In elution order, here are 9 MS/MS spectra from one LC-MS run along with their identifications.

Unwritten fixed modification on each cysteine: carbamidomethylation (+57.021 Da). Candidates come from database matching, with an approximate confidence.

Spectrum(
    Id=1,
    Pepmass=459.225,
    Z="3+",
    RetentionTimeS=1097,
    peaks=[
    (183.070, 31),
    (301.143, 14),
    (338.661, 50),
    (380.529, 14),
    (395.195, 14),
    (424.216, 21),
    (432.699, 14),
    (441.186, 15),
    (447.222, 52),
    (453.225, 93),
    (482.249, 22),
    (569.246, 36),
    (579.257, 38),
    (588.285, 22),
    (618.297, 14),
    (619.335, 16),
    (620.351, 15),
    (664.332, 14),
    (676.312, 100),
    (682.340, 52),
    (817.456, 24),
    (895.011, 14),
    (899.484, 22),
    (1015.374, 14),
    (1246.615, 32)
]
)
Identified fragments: [(579.257, "y5"), (676.312, "y6 +P"), (338.661, "y6++"), (588.285, "y10++"), (1246.615, "y11 +A"), (899.484, "y8-H2O"), (569.246, "b5-H2O"), (682.340, "b6-H2O"), (453.225, "precursor-H2O+++")]
Top candidate: EAEEKLPSDTEK (90%)

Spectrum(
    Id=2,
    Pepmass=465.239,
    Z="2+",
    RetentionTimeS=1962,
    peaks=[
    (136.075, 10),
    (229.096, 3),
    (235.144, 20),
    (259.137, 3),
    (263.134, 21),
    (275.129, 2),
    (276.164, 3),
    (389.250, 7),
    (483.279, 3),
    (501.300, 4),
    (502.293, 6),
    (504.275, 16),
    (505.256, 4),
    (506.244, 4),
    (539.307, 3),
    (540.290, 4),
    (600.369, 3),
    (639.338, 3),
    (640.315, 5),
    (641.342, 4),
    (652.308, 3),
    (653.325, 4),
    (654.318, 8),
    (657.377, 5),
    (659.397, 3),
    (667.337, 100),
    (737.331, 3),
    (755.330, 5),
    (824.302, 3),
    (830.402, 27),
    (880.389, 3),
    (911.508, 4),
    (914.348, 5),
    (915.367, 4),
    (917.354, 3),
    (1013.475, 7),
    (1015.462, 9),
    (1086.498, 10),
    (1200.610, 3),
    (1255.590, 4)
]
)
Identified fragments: [(276.164, "y2 +TR"), (389.250, "y3 +L"), (504.275, "y4 +D"), (667.337, "y5 +Y"), (830.402, "y6 +Y"), (263.134, "b2 +VY"), (654.318, "b5 +YDL"), (259.137, "y2-NH3"), (235.144, "a2"), (136.075, "Y immonium")]
Top candidate: VYYDLTR (99%)

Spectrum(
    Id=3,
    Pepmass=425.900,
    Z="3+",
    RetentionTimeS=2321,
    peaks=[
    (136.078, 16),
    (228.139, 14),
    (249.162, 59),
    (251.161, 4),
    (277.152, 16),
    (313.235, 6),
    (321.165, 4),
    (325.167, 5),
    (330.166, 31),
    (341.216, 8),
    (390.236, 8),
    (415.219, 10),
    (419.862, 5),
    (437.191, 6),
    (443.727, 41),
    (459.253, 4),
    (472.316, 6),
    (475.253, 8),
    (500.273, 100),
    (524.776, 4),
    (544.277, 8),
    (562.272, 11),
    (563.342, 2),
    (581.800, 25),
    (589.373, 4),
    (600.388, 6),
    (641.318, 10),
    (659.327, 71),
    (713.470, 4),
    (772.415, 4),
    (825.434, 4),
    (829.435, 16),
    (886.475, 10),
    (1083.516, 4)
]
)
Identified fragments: [(562.272, "y4"), (659.327, "y5 +P"), (330.166, "y5++"), (772.415, "y6 +L"), (829.435, "y7 +G"), (415.219, "y7++"), (443.727, "y8++ +G"), (500.273, "y9++ +L"), (581.800, "y10++ +Y"), (277.152, "b2 +LY"), (390.236, "b3 +L"), (641.318, "y5-H2O"), (321.165, "y5-H2O++"), (249.162, "a2"), (341.216, "internal-LGGL"), (136.078, "Y immonium")]
Top candidate: LYLGGLPSHYR (99%)

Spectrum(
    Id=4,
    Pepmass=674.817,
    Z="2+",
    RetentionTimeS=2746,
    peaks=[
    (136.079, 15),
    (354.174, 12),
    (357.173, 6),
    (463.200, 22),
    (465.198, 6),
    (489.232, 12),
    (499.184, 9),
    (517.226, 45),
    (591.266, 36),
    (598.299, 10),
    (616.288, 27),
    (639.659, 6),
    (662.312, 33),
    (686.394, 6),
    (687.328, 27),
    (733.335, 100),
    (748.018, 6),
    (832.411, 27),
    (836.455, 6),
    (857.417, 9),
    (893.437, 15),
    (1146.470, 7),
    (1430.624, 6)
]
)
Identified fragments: [(463.200, "y4"), (591.266, "y5 +Q"), (662.312, "y6 +A"), (733.335, "y7 +A"), (832.411, "y8 +V"), (517.226, "b4"), (616.288, "b5 +V"), (687.328, "b6 +A"), (598.299, "b5-H2O"), (489.232, "a4")]
Top candidate: (pyro)-QELYVAAQGACR (90%)

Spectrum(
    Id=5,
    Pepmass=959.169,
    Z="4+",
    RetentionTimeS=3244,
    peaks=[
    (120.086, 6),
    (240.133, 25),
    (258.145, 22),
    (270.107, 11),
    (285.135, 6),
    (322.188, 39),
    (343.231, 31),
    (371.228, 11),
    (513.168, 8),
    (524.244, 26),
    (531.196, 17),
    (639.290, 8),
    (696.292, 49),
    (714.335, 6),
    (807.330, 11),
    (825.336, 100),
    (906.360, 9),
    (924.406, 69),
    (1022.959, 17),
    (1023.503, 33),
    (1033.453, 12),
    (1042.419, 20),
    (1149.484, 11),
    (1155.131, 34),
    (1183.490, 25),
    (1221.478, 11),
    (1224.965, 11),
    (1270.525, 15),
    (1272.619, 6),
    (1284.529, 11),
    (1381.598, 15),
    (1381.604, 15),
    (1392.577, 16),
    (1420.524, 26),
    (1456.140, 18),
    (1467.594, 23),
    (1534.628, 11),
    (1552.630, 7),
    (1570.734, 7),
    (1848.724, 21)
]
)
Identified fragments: [(322.188, "y2 +FR"), (524.244, "y4 +SD"), (696.292, "y6 +GD"), (825.336, "y7 +E"), (924.406, "y8 +V"), (1183.490, "y10 +CV"), (1284.529, "y11 +T"), (1381.604, "y12 +P"), (1155.131, "y30+++"), (258.145, "b3 +VTG"), (371.228, "b4 +L"), (807.330, "y7-H2O"), (240.133, "b3-H2O"), (343.231, "a4"), (270.107, "internal-PGD")]
Top candidate: VTGLPGDCTPCTCPHHPPFSFSPTCVVEGDSDFR (90%)

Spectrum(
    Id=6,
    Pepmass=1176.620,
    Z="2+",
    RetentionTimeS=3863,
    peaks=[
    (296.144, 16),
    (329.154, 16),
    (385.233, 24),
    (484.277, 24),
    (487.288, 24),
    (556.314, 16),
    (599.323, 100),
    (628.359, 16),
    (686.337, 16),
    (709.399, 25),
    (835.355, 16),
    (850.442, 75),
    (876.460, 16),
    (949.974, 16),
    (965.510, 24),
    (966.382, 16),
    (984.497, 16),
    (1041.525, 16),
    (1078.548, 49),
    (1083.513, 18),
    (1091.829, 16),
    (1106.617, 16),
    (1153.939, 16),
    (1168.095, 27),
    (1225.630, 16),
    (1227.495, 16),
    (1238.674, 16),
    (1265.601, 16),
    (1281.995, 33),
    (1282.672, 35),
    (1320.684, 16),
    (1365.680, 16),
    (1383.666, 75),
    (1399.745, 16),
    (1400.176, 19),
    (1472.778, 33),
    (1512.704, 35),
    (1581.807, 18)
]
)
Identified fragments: [(599.323, "y5"), (850.442, "y7 +NH"), (1078.548, "y9 +LD"), (1225.630, "y10 +F"), (1383.666, "y12 +GT"), (1512.704, "y13 +E"), (984.497, "y18++"), (628.359, "b7"), (1365.680, "y12-H2O"), (1168.095, "precursor-NH3++")]
Top candidate: GLTIVGSVLEGTFLDNHPQAQR (90%)

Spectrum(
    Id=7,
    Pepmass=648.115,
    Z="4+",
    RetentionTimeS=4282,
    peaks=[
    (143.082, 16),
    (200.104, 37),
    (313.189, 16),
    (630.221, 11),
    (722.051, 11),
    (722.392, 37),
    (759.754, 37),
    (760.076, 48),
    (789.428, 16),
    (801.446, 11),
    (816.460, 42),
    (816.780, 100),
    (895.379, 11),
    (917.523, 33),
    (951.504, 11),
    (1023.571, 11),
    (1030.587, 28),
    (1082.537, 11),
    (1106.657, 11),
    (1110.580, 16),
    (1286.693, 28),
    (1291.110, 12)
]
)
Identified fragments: [(1030.587, "y9"), (801.446, "y14++"), (722.051, "y19+++"), (759.754, "y20+++ +L"), (816.460, "y22+++ +GL"), (143.082, "b2 +AA"), (200.104, "b3 +G"), (313.189, "b4 +L"), (917.523, "b9")]
Top candidate: AAGLLSTFRAFLSSHLQDLSTVVR (90%)

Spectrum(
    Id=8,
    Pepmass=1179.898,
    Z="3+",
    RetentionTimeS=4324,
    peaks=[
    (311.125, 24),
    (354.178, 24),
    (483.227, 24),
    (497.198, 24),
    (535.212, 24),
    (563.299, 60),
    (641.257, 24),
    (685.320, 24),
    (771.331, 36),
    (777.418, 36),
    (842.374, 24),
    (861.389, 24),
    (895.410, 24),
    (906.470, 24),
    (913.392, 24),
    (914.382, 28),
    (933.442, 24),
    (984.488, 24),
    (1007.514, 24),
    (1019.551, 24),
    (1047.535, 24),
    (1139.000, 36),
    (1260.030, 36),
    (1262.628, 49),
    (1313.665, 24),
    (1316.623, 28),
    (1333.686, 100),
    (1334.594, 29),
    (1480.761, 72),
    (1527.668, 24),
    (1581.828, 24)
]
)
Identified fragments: [(563.299, "y5"), (906.470, "y8 +ETI"), (1019.551, "y9 +I"), (1262.628, "y11 +NE"), (1333.686, "y12 +A"), (1480.761, "y13 +F"), (1581.828, "y14 +T"), (771.331, "b8"), (842.374, "b9 +A"), (913.392, "b10 +A")]
Top candidate: EQAAQGDAAALQSQLDQCATFANEIETIESSLK (90%)

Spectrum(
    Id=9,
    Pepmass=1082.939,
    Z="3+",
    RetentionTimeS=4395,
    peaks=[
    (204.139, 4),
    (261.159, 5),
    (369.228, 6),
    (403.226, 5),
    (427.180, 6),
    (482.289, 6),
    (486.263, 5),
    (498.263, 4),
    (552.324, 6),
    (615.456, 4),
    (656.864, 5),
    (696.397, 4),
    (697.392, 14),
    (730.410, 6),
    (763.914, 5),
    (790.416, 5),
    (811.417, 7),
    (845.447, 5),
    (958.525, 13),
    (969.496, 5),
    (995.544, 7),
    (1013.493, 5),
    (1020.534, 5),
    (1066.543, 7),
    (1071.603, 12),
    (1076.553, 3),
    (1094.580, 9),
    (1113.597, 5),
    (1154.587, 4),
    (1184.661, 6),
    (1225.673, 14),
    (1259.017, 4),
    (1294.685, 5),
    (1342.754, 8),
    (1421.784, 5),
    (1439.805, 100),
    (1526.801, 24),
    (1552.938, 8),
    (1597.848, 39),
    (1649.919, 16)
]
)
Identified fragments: [(261.159, "y3 +GGK"), (403.226, "y5 +AA"), (730.410, "y8 +DIV"), (845.447, "y9 +D"), (958.525, "y10 +L"), (1071.603, "y11 +L"), (1342.754, "y14 +GTL"), (1439.805, "y15 +P"), (1649.919, "y17 +PL"), (486.263, "b4"), (811.417, "b7 +PDL"), (1225.673, "b11"), (656.864, "b12++ +S"), (1526.801, "b14 +VD"), (763.914, "b14++"), (1597.848, "b15 +A"), (1421.784, "y15-H2O"), (498.263, "b9-H2O++"), (1094.580, "b10-H2O"), (1294.685, "b12-H2O"), (697.392, "b13-H2O++"), (790.416, "b15-H2O++")]
Top candidate: SERLPDLTTVISVDAPLPGTLLLDDIVAAGGK (90%)

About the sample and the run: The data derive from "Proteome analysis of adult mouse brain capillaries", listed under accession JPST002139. Source species: Mus musculus. Brain capillary fractions isolated from single mouse brains and whole brain lysates; trypsin digestion with phase transfer surfactant; nanoLC on TripleTOF, information-dependent acquisition (IDA) and DIA/SWATH for quantification. Recorded for this sample: time: adult. The protein sample was treated with trypsin for digestion. These spectra were measured on TripleTOF 5600.